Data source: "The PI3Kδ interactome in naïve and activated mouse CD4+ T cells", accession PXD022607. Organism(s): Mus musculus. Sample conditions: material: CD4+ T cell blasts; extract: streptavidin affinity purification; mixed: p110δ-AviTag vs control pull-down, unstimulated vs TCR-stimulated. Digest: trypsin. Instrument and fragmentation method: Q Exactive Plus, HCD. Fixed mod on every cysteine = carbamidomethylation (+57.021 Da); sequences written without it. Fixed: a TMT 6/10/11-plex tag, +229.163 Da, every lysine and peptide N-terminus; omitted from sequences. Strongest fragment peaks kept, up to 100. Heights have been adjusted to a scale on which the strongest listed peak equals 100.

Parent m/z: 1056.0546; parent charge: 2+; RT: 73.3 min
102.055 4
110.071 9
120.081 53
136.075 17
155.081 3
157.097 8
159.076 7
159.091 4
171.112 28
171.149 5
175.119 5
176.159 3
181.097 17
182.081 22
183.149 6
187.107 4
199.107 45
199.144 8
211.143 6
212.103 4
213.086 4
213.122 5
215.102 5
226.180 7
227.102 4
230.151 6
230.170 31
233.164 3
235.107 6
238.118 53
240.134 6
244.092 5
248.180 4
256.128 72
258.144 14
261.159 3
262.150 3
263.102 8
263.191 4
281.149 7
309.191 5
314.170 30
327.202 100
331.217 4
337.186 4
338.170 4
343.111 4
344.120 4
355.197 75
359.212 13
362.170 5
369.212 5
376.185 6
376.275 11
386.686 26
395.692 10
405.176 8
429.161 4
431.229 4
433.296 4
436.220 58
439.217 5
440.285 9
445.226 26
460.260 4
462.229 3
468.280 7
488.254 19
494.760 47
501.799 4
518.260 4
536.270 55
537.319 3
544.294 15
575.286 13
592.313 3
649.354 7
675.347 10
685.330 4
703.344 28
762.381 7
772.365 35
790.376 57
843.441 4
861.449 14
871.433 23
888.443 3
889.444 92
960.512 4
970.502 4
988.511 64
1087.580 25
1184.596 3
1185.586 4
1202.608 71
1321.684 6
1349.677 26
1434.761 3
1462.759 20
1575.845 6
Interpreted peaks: immonium E (102.055), immonium F (120.081), immonium Y (136.075), int(GV) (157.097), int(TG) (159.076), int(PT-28) (171.112), int(VV-28) (171.149), int(PT-18) (181.097), y1 (182.081), int(LP-28) (183.149), int(SV) (187.107), int(PT) (199.107), int(VV) (199.144), int(LP) (211.143), int(VD) (215.102), cleaved tag (230.170), int(FL-28) (233.164), int(DF-28) (235.107), int(PTG-18) (238.118), int(TGV-18) (240.134), int(PTG) (256.128), int(TGV) (258.144), int(FL) (261.159), int(DF) (263.102), y2 (281.149), int(VVD) (314.170), a1 (331.217), y3 (338.170), int(PTGV) (355.197), b1 (359.212), int(VDF) (362.170), int(LPTG) (369.212), int(DFL) (376.185), y4 (439.217), a2 (460.260), b2 (488.254), y5-18 (518.260), y5 (536.270), b3 (575.286), y6 (649.354), a4 (675.347), b4-18 (685.330), b4 (703.344), a5 (762.381), b5-18 (772.365), b5 (790.376), a6 (861.449), b6-18 (871.433), b6 (889.444), a7 (960.512), b7-18 (970.502), b7 (988.511), b8 (1087.580), b9-18 (1184.596), b9-17 (1185.586), b9 (1202.608), a10 (1321.684), b10 (1349.677), a11 (1434.761), b11 (1462.759), b12 (1575.845)
Potential peptides:
- EESQSVVVDFLLPTGVY: almost certain, 99%
Molecular formula: C94[13C]4H152N19[15N]O31 | Calculated mass: 2110.1037 Da | Error: -4.3 ppm | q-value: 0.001 | Stretches of unproven order: none